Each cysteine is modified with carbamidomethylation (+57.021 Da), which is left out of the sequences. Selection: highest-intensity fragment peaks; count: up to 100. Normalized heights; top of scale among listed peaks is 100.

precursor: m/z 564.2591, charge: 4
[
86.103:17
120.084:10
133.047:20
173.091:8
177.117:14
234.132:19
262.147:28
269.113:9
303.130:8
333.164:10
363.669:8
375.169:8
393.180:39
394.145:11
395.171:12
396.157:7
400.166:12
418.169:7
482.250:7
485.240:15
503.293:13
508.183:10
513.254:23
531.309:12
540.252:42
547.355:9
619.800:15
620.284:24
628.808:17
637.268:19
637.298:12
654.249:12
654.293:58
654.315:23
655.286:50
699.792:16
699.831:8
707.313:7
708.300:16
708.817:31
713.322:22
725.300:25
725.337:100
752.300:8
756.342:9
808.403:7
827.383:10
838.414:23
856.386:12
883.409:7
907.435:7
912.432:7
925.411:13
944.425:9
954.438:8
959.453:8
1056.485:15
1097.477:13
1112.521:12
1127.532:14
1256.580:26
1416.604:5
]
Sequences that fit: {"GSGTQLFDHIAECLANFMDK": "90%"}
Elemental formula: C97H148N26O32S2 | Calculated monoisotopic mass: 2253.0194 Da | Intensity explained: 49% | Backbone bonds with an ion: 9 of 19 | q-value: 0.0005 | From protein: Hexokinase-2 (HK2, P52789) | Position in protein: 121-140 | Observed mass: 2253.007 Da | Order not shown by the fragments: G1-T4, L6-A11, M18-K20
Marked peaks: 393.18 (y3 +MDK); 540.25 (y4 +F); 654.29 (y5 +N); 725.34 (y6 +A); 838.41 (y7 +L); 912.43 (y15^2); 303.13 (b4); 1127.53 (b11); 1256.58 (b12 +E); 628.81 (b12^2); 1416.60 (b13 +C); 708.82 (b13^2); 375.17 (y3-H2O); 637.27 (y5-NH3); 707.31 (y6-H2O); 708.30 (y6-NH3); 925.41 (b9-H2O); 619.80 (b12-H2O^2); 620.28 (b12-NH3^2); 756.34 (b14-H2O^2); 394.15 (internal-FMD); 508.18 (internal-NFMD); 120.08 (immonium F)

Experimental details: Sample: Homo sapiens. Experimental condition: strain: 201B7 induced pluripotent stem cell line (passage 32); material: cell lysate tryptic digest. The proteins had been digested by trypsin. The peptides were measured on TripleTOF 5600.